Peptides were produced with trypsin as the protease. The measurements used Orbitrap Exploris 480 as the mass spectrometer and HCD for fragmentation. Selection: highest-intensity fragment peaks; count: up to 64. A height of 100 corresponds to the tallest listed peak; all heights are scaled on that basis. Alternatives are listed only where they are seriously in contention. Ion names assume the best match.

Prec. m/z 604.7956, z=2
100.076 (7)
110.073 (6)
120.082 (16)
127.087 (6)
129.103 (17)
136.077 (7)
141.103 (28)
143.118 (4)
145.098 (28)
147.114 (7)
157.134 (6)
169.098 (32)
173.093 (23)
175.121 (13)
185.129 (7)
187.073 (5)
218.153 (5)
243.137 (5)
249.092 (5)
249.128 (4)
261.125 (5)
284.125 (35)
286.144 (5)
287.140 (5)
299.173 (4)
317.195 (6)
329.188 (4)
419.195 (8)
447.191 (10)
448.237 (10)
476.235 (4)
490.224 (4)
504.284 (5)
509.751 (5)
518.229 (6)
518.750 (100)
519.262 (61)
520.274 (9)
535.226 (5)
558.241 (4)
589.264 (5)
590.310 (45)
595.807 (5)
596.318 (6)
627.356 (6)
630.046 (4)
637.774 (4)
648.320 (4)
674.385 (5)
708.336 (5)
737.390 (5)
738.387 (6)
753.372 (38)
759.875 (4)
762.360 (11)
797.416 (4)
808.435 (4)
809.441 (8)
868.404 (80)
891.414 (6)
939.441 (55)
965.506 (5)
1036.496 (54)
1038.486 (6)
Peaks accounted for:
136.077: imm Y
141.103: internal PA-CO
145.098: a2
169.098: internal PA
173.093: b2
175.121: y1
187.073: internal AD
284.125: internal PAD
317.195: y3
447.191: internal PADY
448.237: y4
509.751: y10-H2O²⁺
518.229: internal PADYA
518.750: y10²⁺
589.264: internal PADYAA
590.310: y6
753.372: y7
868.404: y8
939.441: y9
1036.496: y10
Proposed sequence: ATPADYAAMAAR, 99%
Elemental formula: C51H81N15O17S
Theoretical neutral mass: 1207.5656 Da
Error: +9.2 ppm
Intensity explained: 65%
Bonds covered: 8 of 11
Source protein: Chitin deacetylase (C3Y92_16250, A0A4P6HTD0)
Location: 84-95
Neutral mass: 1207.577 Da